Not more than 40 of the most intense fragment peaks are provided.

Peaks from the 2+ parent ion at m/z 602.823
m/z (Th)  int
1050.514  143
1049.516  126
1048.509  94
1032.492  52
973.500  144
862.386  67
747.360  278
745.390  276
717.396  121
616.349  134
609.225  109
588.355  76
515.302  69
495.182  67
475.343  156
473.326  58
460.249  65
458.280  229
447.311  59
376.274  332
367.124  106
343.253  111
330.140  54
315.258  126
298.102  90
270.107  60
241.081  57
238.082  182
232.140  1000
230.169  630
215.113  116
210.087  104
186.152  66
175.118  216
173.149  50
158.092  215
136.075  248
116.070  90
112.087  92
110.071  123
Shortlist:
#1 (tmt)-LDGTEIN(deam)GR, high
Modified residues: a TMT 6/10/11-plex tag on the N-terminus and deamidation on N7 | Theoretical neutral mass: 1203.6298 Da | Share of listed intensity explained: 63% | Backbone bonds with an ion: 7 of 8 | Organism: Homo sapiens | Order not fixed by the main ion series: I6-N7
Peak assignments:
y1	175.12
y2	232.14
y4	460.25
y7	747.36
y8	862.39
b1	343.25
b2	458.28
b3	515.30
b4	616.35
b5	745.39
b7	973.50
y1-NH3	158.09
y2-NH3	215.11
y3-NH3	330.14
a1	315.26
a4	588.36
a5	717.40
immonium R-NH3	112.09
intact tag	230.17

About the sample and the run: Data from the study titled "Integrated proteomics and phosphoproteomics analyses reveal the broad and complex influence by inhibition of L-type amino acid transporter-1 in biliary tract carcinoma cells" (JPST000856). The sample was prepared from Homo sapiens. Digestion: trypsin. Mass spectrometer used: Q Exactive.